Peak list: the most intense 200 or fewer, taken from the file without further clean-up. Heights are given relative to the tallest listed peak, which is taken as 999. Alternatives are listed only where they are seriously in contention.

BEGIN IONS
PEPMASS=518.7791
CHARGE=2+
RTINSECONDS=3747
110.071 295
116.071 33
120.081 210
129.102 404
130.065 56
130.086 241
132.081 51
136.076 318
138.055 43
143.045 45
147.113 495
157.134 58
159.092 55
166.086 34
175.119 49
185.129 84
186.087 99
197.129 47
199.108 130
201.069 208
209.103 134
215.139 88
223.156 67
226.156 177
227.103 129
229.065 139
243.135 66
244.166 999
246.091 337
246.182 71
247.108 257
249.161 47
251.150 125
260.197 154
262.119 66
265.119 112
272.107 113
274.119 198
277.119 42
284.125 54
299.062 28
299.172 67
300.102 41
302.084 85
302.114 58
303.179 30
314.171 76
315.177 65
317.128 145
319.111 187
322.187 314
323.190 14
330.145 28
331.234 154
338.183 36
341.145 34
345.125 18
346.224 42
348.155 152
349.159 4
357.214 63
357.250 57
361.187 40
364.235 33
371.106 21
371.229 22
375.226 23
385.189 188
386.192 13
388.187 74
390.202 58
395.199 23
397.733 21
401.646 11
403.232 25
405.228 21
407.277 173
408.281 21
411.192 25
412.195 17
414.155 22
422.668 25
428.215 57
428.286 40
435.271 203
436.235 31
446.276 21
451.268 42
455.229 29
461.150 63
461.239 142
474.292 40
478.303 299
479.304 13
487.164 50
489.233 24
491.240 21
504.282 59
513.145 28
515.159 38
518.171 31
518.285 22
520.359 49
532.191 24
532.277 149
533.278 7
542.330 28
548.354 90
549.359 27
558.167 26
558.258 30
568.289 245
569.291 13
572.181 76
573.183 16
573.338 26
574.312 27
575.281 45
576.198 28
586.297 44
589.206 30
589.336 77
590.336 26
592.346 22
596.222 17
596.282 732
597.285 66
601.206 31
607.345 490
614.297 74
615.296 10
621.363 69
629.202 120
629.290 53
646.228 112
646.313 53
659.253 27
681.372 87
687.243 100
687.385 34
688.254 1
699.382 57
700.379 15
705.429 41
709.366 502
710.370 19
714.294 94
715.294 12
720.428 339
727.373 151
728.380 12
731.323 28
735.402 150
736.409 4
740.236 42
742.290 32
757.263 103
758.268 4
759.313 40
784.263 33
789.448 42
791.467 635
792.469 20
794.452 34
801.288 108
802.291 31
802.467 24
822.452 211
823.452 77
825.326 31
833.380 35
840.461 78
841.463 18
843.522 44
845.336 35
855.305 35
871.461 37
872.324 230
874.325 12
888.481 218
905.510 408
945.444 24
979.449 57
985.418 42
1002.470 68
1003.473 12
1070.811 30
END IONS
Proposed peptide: MNALEFAIK (confidence 99%)
Modified residues: none
Elemental formula: C47H77N11O13S
Theoretical neutral mass: 1035.5423 Da
Explained intensity: 31%
Bonds covered: 8 of 8
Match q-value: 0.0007
Order taken from the database: none
Fragment matches:
791.467	y7
147.113	y1
607.345	y5
905.510	y8
129.102	y1-H2O
720.428	y6
246.091	b2
478.303	y4
130.086	y1-NH3
888.481	y8-NH3
120.081	imm F
331.234	y3
260.197	y2
348.155	int(EFA)
317.128	b3
461.239	int(ALEF)
229.065	b2-NH3
589.336	y5-H2O
314.171	int(ALE)
299.172	int(NAL)
390.202	int(LEF)
428.215	int(NALE)
300.102	b3-NH3
330.145	int(EFA-H2O)
590.336	y5-H2O iso1
792.469	y7 iso1
479.304	y4 iso1
349.159	int(EFA) iso1

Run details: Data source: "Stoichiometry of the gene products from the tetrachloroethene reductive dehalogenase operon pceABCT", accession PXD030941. Digest: trypsin. Run on Orbitrap Exploris 480.